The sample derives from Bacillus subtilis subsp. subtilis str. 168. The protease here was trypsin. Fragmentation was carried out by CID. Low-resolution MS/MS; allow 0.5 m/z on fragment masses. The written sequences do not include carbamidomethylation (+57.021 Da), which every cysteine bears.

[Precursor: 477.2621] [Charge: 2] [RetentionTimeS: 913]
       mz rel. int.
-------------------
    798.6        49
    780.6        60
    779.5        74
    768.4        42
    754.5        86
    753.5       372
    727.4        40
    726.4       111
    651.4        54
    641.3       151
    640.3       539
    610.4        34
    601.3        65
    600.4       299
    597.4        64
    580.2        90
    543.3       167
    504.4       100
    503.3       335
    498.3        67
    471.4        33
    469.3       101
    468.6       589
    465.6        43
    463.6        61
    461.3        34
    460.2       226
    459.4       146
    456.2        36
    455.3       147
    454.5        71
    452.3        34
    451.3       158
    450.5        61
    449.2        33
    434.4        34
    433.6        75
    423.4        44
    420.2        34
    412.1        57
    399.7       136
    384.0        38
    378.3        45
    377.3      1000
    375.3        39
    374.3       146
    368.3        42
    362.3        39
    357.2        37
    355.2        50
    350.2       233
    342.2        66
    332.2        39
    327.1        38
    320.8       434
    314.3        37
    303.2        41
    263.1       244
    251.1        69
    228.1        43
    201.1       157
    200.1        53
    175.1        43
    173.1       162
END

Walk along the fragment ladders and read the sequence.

Neutral precursor mass: 952.510 Da, from m/z 477.2621 at charge 2+.

Stepping through the y ions from the C-terminus, beginning from water plus a proton (19.018):
y1 175.1: +156.1 = R
y2 303.2: +128.1 = K/Q
y3 374.3: +71.1 = A
y4 503.3: +129.0 = E
y5 640.3: +137.0 = H
y6 753.5: +113.2 = L/I
Remainder from the last y ion to MH+: 200.0 = perhaps A + E, or L/I + S, or T + V (order unknown)

b series from the N-terminal end, starting value H+ (1.007):
b2 201.1: +200.1 = perhaps A + E, or L/I + S, or T + V (order unknown)
b3 314.3: +113.2 = L/I
b4 451.3: +137.0 = H
b5 580.2: +128.9 = E
b6 651.4: +71.2 = A
b7 779.5: +128.1 = K/Q
Last b ion to MH+ minus water: 156.0 = R

Putting the steps together: [200.1 Da]LHEA(K/Q)R. This is not a full sequence. L = Leu or Ile.

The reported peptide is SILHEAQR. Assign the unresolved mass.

SI accounts for the 200.1 gap (calc. 200.116).
Peptide mass: 952.509 Da (calculated).

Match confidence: very high
Annotated peaks: 377.3 [y_6(2+)], 468.6 [precursor-H2O(2+)], 640.3 [y_5], 320.8 [y_5(2+)], 753.5 [y_6], 503.3 [y_4], 173.1 [a_2], 451.3 [b_4], 201.1 [b_2], 641.3 [y_5 M+1], 374.3 [y_3], 504.4 [y_4 M+1], 580.2 [b_5], 754.5 [y_6 M+1], 779.5 [b_7], 651.4 [b_6], 175.1 [y_1], 303.2 [y_2], 375.3 [y_3 M+1], 314.3 [b_3], 452.3 [b_4 M+1]